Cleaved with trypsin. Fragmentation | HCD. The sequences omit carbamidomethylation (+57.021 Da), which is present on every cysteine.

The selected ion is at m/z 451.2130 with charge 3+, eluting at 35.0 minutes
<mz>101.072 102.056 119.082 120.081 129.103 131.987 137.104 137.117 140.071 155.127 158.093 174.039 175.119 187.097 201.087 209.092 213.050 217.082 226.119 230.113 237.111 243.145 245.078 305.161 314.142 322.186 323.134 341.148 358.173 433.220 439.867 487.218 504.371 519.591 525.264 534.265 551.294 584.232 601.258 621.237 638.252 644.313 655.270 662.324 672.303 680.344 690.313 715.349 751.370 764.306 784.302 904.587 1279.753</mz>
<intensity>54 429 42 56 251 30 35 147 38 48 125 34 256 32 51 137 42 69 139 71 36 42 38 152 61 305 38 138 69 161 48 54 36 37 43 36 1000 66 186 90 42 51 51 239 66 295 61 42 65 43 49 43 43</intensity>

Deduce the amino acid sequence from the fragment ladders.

The neutral mass is 1350.617 Da for the 3+ precursor at m/z 451.2130.

y ladder as read from the C-terminus, with water plus a proton (19.018) as the base:
y1 175.119: +156.101 = R
y2 322.186: +147.067 = F
y4 551.294: +229.108 = tentatively Q + T, order unknown
y5 680.344: +129.050 = E
y6 751.370: +71.026 = A
Remaining mass between the last y ion and MH+: 600.25 = a gap, not read here

With a proton (1.007) as the starting point, the b ladder from the N-terminus reads:
b2 243.145: +242.138 = tentatively E + L/I, or K + N, order unknown
b3 358.173: +115.028 = D
b4 487.218: +129.045 = E
b5 601.258: +114.040 = N
b6 672.303: +71.045 = A

These singly charged ions give only part of the sequence: [242.138]DENAE[229.108]FR.

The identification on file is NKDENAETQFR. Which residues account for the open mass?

Gap 242.138 -> NK (242.138)
Gap 229.108 -> TQ (229.106)
Whole peptide: calculated 1350.616 Da, measured 1350.617.

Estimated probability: 98%
Labelled peaks:
551.294 y4
102.056 Imm-E
322.186 y2
680.344 y5
175.119 y1
662.324 y5-H2O
601.258 b5
433.220 y7++
305.161 y2-NH3
226.119 b2-NH3
341.148 b3-NH3
158.093 y1-NH3
230.113 int(TQ)
358.173 b3
217.082 int(DE-CO)
584.232 b5-NH3
672.303 b6
751.370 y6
120.081 Imm-F
487.218 b4
101.072 Imm-Q
201.087 int(AE)
655.270 b6-NH3
784.302 b7-NH3
243.145 b2
245.078 int(DE)
534.265 y4-NH3